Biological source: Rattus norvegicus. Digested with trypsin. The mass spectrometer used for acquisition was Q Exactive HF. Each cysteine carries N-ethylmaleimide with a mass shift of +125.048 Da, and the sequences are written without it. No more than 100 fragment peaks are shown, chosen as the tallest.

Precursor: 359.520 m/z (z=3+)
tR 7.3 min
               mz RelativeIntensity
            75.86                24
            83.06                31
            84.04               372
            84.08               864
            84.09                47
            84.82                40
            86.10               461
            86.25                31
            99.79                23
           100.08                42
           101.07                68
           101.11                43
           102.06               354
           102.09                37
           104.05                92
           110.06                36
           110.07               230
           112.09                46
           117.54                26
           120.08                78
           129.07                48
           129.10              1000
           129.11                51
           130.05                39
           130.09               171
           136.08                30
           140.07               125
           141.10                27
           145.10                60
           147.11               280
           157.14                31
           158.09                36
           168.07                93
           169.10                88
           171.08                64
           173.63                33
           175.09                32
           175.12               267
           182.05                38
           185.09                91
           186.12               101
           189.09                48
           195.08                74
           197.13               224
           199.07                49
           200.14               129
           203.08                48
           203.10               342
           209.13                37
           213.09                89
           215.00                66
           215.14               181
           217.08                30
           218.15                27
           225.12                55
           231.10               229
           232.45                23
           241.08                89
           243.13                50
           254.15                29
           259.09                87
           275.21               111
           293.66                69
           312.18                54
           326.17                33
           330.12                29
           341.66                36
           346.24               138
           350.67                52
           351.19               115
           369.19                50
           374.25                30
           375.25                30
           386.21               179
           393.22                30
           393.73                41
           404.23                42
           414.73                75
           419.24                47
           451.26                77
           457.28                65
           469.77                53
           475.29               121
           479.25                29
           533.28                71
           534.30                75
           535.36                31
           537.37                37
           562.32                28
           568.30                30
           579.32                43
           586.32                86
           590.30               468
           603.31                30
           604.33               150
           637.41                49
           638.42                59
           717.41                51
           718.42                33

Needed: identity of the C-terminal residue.
K, that is, lysine.

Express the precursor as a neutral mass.
1075.538 Da, found by subtracting 1.00728 from the m/z and multiplying the difference by 3.

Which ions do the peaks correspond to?
imm E-H2O 84.04, imm K-NH3 84.08, imm L/I 86.10, imm K 101.11, imm E 102.06, y(1)-H2O 129.10, y(1)-NH3 130.09, y(1) 147.11, y(3)++ 173.63, a(2) 203.10, b(2)-H2O 213.09, b(2) 231.10, y(2) 275.21, y(5)-H2O++ 293.66, y(3) 346.24, y(7)-H2O++ 414.73, y(4)-H2O 457.28, y(4) 475.29, y(8)-H2O++ 479.25, y(5)-H2O 586.32, y(5) 604.33, y(6) 717.41

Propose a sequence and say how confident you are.
TEELEEAKK (secure, 99%)

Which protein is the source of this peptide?
Myosin-3 (Myh3, P12847), residues 1384 to 1392 (not unique: other genes encoding it, 15).